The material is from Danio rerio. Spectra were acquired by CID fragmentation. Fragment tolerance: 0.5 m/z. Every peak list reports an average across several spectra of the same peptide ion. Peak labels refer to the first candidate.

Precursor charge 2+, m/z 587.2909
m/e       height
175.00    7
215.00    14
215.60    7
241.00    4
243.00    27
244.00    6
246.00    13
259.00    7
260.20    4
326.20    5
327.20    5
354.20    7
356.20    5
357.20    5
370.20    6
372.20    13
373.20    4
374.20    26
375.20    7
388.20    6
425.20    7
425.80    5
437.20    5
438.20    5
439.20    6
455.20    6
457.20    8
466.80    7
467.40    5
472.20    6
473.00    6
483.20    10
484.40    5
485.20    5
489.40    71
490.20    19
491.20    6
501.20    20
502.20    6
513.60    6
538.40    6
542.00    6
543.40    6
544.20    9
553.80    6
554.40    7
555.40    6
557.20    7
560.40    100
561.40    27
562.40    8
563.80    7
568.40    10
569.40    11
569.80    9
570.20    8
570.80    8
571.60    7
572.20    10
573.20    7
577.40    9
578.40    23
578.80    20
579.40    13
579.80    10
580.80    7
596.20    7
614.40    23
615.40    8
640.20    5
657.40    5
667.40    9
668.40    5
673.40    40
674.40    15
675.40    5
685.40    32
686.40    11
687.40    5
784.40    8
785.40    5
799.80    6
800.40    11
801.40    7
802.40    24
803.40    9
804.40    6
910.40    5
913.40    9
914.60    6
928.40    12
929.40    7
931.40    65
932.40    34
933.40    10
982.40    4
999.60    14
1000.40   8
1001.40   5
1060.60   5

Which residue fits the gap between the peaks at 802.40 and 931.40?
Between the peaks lies a gap of 129.00, matching glutamate (E), for which the residue mass is 129.04.

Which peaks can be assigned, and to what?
{"374.20": "y3", "489.40": "y4", "560.40": "y5", "673.40": "y6", "802.40": "y7", "931.40": "y8", "1060.60": "y9", "372.20": "b3", "501.20": "b4", "614.40": "b5", "685.40": "b6", "800.40": "b7", "928.40": "b8", "999.60": "b9", "356.20": "y3-H2O", "472.20": "y4-NH3", "784.40": "y7-H2O", "354.20": "b3-H2O", "483.20": "b4-H2O", "667.40": "b6-H2O", "910.40": "b8-H2O", "982.40": "b9-NH3", "657.40": "a6", "578.40": "parent-H2O++", "373.20": "b3 iso1", "375.20": "y3 iso1", "490.20": "y4 iso1", "502.20": "b4 iso1", "561.40": "y5 iso1", "615.40": "b5 iso1", "674.40": "y6 iso1", "686.40": "b6 iso1", "801.40": "b7 iso1", "803.40": "y7 iso1", "929.40": "b8 iso1", "932.40": "y8 iso1", "1000.40": "b9 iso1"}

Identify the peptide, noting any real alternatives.
IEEELADQAR
Confidence: confident

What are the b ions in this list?
b3, b4, b5, b6, b7, b8 and b9.

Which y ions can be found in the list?
y3, y4, y5, y6, y7, y8 and y9.